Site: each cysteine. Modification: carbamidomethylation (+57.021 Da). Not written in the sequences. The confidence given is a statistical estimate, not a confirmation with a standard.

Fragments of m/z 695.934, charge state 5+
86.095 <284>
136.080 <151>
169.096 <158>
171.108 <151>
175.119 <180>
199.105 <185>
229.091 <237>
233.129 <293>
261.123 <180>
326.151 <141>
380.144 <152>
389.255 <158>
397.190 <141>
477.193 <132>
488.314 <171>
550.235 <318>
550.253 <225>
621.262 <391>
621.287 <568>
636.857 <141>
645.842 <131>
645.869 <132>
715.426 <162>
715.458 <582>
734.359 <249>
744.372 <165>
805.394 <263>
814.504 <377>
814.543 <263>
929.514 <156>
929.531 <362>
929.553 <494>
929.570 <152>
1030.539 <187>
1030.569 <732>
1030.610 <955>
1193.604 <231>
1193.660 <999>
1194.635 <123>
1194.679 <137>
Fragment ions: y1 at 175.119; y4 at 550.235; y5 at 621.287; y6 at 734.359; y7 at 805.394; b2 at 229.091; b3 at 326.151; b4 at 397.190; imm L/I at 86.095
Hits: {"NNPAIVIIGNNGQIHYDHQNDGASQALASCQR": 0.90}
Formula: C144H227N49O50S
Calculated mass: 3474.6447 Da
Matched intensity: 21%
Species: Homo sapiens
Measured neutral mass: 3474.634 Da

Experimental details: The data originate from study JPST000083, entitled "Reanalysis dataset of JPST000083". The sample under study is from Homo sapiens. Sample conditions: strain: 414C2 induced pluripotent stem cell line; material: cells. Protein digestion was performed with trypsin. The instrument in this experiment was TripleTOF 5600.